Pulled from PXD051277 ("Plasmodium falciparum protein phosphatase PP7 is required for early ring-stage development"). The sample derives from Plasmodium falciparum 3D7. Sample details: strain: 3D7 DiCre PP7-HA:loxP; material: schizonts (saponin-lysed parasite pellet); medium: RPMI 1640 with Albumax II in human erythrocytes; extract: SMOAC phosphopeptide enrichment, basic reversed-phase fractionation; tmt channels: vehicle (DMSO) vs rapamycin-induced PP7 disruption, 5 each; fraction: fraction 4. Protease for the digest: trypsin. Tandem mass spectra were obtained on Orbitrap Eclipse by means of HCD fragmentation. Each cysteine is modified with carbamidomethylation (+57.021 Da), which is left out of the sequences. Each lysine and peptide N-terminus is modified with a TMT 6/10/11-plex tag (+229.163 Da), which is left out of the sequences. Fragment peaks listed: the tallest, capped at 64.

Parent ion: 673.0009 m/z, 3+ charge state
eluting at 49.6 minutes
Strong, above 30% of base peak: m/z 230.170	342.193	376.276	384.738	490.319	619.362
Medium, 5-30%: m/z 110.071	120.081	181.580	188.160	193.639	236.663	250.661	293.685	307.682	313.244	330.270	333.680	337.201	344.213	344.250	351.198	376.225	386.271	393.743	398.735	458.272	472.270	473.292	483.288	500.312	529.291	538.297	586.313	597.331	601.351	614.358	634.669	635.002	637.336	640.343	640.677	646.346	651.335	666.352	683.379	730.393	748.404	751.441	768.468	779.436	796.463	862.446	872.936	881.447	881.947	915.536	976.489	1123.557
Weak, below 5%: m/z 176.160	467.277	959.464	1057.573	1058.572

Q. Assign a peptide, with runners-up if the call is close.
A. RNNS[Phospho]IFNNEENK (secure)

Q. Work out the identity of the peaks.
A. 120.08 imm(F), 193.64 b1++, 230.17 intact tag, 250.66 b2++, 307.68 b3++, 342.19 b4-H3PO4++, 376.28 y1, 386.27 b1, 398.74 b5-H3PO4++, 472.27 b6-H3PO4++, 473.29 y2-NH3, 483.29 b2-NH3, 490.32 y2, 500.31 b2, 529.29 b7-H3PO4++, 586.31 b8-H3PO4++, 597.33 b3-NH3, 601.35 y3-H2O, 614.36 b3, 619.36 y3, 640.34 p-H3PO4+++, 683.38 b4-H3PO4, 730.39 y4-H2O, 748.40 y4, 796.46 b5-H3PO4, 862.45 y5, 959.46 y6-NH3, 976.49 y6, 1057.57 b7-H3PO4, 1058.57 b7-H3PO4 M+1, 1123.56 y7

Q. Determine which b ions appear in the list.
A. b1, b2 and b3.